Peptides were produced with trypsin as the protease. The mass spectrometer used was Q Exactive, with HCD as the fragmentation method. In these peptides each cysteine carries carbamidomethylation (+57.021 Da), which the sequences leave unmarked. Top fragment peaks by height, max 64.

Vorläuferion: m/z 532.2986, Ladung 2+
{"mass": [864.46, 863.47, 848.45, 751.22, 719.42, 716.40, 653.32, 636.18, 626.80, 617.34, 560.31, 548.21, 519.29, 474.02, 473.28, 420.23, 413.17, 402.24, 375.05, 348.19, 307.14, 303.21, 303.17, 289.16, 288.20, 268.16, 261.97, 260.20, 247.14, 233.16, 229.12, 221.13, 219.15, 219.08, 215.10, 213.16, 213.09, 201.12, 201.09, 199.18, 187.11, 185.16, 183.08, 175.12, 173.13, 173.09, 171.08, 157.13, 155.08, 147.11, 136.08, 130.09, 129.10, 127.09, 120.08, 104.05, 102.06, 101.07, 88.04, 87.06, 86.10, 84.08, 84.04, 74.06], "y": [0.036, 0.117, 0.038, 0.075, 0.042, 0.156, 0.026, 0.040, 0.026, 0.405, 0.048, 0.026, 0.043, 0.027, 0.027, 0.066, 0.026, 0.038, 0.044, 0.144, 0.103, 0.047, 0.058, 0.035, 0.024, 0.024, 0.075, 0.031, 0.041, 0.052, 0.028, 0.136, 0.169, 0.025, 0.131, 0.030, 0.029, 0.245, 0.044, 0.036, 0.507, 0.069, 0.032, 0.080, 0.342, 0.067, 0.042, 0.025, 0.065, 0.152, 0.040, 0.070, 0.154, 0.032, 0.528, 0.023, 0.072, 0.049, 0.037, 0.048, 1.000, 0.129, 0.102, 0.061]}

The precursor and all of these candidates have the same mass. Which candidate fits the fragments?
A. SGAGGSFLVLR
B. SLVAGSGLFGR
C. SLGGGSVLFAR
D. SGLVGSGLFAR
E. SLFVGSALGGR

E - SLFVGSALGGR. Matches among the b and y ions: 2 for A, 3 for B, 3 for C, 1 for D and 10 for E.

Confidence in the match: confident, 99%
Fragment ions: 86.10 L/I immonium; 120.08 F immonium; 173.13 a2; 175.12 y1; 201.12 b2; 219.15 internal FV-CO; 247.14 internal FV; 289.16 y3; 348.19 b3; 402.24 y4; 473.28 y5; 560.31 y6; 617.34 y7; 716.40 y8; 863.47 y9